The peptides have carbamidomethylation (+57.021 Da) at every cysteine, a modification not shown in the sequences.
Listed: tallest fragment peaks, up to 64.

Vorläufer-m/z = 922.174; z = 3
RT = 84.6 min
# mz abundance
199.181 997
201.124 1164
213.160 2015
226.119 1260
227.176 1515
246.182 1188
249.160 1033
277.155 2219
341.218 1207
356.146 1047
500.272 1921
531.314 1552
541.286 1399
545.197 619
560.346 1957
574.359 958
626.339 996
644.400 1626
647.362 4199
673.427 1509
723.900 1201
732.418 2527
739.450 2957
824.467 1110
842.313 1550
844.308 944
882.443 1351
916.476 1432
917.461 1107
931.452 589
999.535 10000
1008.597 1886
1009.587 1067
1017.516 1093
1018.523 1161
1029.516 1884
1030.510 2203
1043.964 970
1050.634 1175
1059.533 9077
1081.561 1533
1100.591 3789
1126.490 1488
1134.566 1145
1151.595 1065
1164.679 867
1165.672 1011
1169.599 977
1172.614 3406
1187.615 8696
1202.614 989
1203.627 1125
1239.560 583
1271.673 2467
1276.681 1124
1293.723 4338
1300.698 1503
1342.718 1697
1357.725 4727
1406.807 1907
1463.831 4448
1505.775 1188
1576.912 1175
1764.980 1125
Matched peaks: y2 at 246.182, y5 at 531.314, y6 at 644.400, y9 at 999.535, y9²⁺ at 500.272, y10 at 1100.591, y11 at 1187.615, y12 at 1300.698, y13 at 1357.725, b2 at 213.160, b3 at 341.218, b6 at 739.450, b9 at 1050.634, b10 at 1164.679, b11 at 1293.723, b11²⁺ at 647.362, b12 at 1406.807, b13 at 1463.831, b13²⁺ at 732.418, b14 at 1576.912, b16 at 1764.980, y11-H2O at 1169.599, b11-NH3 at 1276.681, b13-NH3²⁺ at 723.900, internal IS at 201.124, internal PEE at 356.146
Candidate peptides:
1) VIQELRPTLNELGISTPEELGLDKV via the M+1 peak: 0.90
Chemical formula: C122H207N31O41; Protein's organism: Homo sapiens; Measured neutral mass: 2763.500 Da (M+1 peak); Stretches of unproven order: V1-I2, E4-R6, P7-L9, P17-E19, G21-D23, K24-V25

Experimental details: Organism of origin: Homo sapiens. Recorded for this sample: material: lung tissue; clinical group: lung adenocarcinoma tumor; method: nanoLC-MS/MS, Q Exactive Plus, data-dependent, label-free. The fragmentation method was HCD.